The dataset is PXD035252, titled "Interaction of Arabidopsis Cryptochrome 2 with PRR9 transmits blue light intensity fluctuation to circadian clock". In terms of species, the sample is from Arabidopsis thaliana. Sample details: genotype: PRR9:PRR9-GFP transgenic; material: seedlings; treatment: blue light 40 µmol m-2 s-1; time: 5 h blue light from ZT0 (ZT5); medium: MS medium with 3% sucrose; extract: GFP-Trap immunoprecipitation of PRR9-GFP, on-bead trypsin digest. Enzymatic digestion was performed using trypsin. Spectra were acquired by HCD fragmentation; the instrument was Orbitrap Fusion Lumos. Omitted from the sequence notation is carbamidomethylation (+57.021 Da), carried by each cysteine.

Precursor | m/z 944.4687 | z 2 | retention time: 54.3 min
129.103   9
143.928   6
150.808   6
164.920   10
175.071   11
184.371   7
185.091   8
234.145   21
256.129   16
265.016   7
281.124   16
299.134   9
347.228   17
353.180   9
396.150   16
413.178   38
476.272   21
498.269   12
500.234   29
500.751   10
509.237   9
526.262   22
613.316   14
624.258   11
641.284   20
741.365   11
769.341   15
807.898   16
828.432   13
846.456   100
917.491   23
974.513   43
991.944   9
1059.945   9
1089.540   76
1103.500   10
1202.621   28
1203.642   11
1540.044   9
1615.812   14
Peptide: SSVPSNNIDGAPSSVELSK (almost certain, 99%)
Calculated monoisotopic mass: 1886.9222 Da
Bonds covered: 10 of 18
Assignments: 129.103: y1-H2O; 175.071: b2; 185.091: internal-PS; 234.145: y2; 256.129: b3-H2O; 281.124: internal-PSN-H2O; 299.134: internal-PSN; 347.228: y3; 353.180: b4-H2O; 413.178: internal-PSNN; 476.272: y4; 500.234: internal-PSSVE; 526.262: internal-PSNNI; 613.316: internal-PSSVEL; 641.284: internal-PSNNID; 807.898: y16^2; 846.456: y8; 917.491: y9; 974.513: y10; 1089.540: y11; 1202.621: y12